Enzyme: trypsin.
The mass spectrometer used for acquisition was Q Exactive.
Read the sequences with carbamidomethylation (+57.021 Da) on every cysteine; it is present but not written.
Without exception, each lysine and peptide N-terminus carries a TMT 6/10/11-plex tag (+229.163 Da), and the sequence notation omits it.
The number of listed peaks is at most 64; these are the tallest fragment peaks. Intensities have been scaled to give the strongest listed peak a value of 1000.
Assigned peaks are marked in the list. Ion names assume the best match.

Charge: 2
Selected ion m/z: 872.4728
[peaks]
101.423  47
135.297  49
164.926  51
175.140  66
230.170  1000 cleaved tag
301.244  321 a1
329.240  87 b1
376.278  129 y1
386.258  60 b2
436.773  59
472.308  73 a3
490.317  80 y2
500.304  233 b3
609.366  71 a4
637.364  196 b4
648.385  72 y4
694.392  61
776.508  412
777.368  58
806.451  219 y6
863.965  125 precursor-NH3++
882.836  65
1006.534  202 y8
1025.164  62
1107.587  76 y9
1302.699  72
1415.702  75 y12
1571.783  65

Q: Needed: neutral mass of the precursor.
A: 1742.931 Da, the result of (m/z minus 1.00728) times 2.

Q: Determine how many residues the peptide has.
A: Its length is 13 residues.

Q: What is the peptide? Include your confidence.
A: VGNHTAEGTGTNK
Certainty: 99%

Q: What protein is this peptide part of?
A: Double-stranded RNA-binding protein Staufen homolog 1 (STAU1, O95793), residues 325 to 337.

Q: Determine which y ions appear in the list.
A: y1, y2, y4, y6, y8, y9 and y12.

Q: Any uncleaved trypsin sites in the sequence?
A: None were missed.